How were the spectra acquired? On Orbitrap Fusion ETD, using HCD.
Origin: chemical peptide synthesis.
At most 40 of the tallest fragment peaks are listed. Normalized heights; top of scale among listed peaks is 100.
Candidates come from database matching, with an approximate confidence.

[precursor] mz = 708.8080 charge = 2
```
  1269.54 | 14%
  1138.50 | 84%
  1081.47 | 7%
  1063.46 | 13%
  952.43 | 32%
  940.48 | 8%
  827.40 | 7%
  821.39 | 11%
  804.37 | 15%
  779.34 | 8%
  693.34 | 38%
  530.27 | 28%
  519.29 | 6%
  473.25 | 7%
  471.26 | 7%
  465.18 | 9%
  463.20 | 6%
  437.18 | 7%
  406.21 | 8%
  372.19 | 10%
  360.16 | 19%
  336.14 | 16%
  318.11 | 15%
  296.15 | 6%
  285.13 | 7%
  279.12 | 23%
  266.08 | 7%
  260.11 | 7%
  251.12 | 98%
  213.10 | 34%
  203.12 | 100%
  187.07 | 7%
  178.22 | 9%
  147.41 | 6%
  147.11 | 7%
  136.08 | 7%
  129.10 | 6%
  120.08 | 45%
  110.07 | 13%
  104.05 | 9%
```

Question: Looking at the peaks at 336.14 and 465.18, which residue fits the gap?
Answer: A difference of 129.04 is observed; it matches glutamate (E), residue mass 129.04.

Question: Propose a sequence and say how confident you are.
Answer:
* FMGEMQYGLFHG: almost certain

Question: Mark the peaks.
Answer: [(104.05, "Imm-M"), (110.07, "Imm-H"), (120.08, "Imm-F"), (136.08, "Imm-Y"), (187.07, "internal GE"), (213.10, "y2"), (251.12, "a2"), (260.11, "internal MQ"), (279.12, "b2"), (285.13, "internal FH"), (318.11, "internal MGE"), (336.14, "b3"), (360.16, "y3"), (437.18, "a4"), (465.18, "b4"), (473.25, "y4"), (530.27, "y5"), (693.34, "y6"), (804.37, "y7-NH3"), (821.39, "y7"), (952.43, "y8"), (1063.46, "y9-H2O"), (1081.47, "y9"), (1138.50, "y10"), (1269.54, "y11")]

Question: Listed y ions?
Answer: y2, y3, y4, y5, y6, y7, y8, y9, y10 and y11.

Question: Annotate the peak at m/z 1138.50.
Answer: The signal at m/z 1138.50 is annotated y10: the last 10 residues (GEMQYGLFHG), charge 1+.